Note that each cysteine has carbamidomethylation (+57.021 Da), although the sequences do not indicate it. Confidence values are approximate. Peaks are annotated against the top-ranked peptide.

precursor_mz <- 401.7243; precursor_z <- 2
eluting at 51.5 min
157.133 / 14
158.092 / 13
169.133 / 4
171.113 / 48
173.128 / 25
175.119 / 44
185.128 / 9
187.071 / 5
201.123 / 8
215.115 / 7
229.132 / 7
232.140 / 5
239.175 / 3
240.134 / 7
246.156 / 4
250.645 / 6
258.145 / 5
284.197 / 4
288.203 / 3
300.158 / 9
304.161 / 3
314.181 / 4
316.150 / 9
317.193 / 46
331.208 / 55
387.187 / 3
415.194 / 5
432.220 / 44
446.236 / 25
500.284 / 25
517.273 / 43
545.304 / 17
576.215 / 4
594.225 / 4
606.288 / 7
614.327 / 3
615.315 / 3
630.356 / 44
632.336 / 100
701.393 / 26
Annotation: {"175.119": "y1 +R", "246.156": "y2 +A", "317.193": "y3 +A", "432.220": "y4 +D", "545.304": "y5 +L", "632.336": "y6 +S", "171.113": "b2 +GI", "258.145": "b3 +S", "158.092": "y1-NH3", "229.132": "y2-NH3", "415.194": "y4-NH3", "614.327": "y6-H2O", "615.315": "y6-NH3", "240.134": "b3-H2O", "173.128": "int(IS-CO)", "187.071": "int(DA)", "201.123": "int(IS)", "300.158": "int(LDA)", "316.150": "int(SLD)", "387.187": "int(SLDA)"}
Possible peptides:
* GISLDAAR (99%)
Modifications: none
Error: -0.5 ppm
Share of listed intensity explained: 58%
Bonds covered: 6 of 7
From protein: Oxidoreductase, short chain dehydrogenase/reductase family (SPO2692, Q5LQ04)
Protein positions: 203-210
Species: Ruegeria pomeroyi
Order taken from the database: G1-I2
Likely also present: VALADVGR/2 at m/z 400.73, with y2 232.140, b3 284.197, y3 331.208, y4 446.236, y5 517.273, y6 630.356, y7 701.393

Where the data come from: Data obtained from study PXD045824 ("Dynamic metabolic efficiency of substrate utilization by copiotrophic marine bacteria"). Species in the dataset: Alteromonas macleodii and Ruegeria pomeroyi DSS-3. Digestion: trypsin. Instrument: Orbitrap Fusion.